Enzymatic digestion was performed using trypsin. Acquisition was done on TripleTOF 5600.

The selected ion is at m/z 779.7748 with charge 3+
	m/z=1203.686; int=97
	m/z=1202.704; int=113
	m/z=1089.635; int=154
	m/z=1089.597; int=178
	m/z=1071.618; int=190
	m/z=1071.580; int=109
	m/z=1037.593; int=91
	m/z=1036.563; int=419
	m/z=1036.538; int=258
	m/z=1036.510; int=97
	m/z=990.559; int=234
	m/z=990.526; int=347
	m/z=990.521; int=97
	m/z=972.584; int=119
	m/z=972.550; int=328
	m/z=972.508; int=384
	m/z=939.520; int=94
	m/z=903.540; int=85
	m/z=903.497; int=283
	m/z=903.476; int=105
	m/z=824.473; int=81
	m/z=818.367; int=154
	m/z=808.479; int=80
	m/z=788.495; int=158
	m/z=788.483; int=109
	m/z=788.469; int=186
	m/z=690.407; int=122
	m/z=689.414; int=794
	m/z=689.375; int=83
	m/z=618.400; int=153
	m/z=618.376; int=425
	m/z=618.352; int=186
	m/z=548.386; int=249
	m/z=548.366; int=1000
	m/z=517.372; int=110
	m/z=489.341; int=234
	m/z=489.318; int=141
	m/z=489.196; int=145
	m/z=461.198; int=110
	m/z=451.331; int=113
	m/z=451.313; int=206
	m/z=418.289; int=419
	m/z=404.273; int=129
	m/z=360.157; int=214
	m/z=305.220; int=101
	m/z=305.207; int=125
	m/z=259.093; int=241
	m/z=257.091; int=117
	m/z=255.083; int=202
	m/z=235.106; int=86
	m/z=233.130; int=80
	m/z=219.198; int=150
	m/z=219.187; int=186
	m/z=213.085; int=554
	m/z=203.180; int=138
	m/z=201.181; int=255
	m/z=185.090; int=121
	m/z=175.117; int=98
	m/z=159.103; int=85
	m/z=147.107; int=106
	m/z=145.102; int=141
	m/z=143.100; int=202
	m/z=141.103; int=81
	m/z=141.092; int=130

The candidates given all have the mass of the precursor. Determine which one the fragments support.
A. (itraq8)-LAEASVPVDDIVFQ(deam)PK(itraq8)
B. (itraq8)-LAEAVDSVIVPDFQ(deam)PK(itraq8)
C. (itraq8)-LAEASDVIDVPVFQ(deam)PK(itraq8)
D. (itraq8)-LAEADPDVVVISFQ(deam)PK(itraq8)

B, namely (itraq8)-LAEAVDSVIVPDFQ(deam)PK(itraq8). Matched b and y ions stand at 9 for A, 14 for B, 8 for C and 7 for D.

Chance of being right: 0.98
Peak annotations: 360.157 is internal-PDF; 418.289 is b1; 451.313 is y1; 489.196 is internal-PDFQ(deam); 489.341 is b2; 548.366 is y2; 618.376 is b3; 689.414 is b4; 788.483 is b5; 824.473 is y4; 903.497 is b6; 939.520 is y5; 990.526 is b7; 1036.563 is y6; 1071.580 is b8-H2O; 1089.597 is b8; 1202.704 is b9